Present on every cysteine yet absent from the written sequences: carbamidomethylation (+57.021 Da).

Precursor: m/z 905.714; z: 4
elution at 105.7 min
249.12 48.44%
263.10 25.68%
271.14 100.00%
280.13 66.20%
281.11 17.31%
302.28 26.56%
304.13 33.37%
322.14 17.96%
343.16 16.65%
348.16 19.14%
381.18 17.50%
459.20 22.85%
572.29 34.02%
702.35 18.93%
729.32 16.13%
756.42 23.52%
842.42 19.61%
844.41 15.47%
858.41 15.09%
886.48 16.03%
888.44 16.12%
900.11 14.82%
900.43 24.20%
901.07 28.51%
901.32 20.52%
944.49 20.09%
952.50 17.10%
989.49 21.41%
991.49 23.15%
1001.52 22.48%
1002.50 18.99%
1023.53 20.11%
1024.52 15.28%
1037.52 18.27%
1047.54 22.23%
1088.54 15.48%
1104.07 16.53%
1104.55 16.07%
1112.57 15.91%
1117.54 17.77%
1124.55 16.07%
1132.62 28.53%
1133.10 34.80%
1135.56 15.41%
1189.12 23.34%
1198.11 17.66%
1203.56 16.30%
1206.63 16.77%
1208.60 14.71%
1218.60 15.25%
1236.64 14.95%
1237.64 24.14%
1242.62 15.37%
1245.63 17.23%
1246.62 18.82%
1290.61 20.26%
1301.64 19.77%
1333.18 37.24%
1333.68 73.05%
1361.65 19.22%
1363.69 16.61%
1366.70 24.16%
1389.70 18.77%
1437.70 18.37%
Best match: AAQMGILALMVHEELNNKPYVINDLLGAGYTFN (prob. 0.90)
Modifications: none | Theoretical neutral mass: 3618.8215 Da | Share of listed intensity explained: 37% | Order taken from the database: A1-Q3, M4-G5, L7-A8, L9-Y20, V21-D24, G27-Y30, F32-N33
Matched peaks:
ion	m/z
y2	280.13
y3	381.18
y7	729.32
b3	271.14
b5	459.20
b6	572.29
b8	756.42
b20++	1112.57
b24++	1333.18
y2-NH3	263.10
y23-H2O++	1301.64
b20-NH3++	1104.07
internal-GYT-H2O	304.13
internal-GYT	322.14
internal-IND	343.16
internal-PYVIND	702.35
b24++ 13C	1333.68

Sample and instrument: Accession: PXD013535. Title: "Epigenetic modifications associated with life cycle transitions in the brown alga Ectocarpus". Sample origin: Ectocarpus siliculosus. Recorded for this sample: strain: Ec32; material: histones from isolated nuclei; extract: acid-extracted histones, SDS-PAGE gel band, protease digest. Digestion protease: trypsin. Precursors were fragmented using HCD; instrument: Q Exactive HF-X.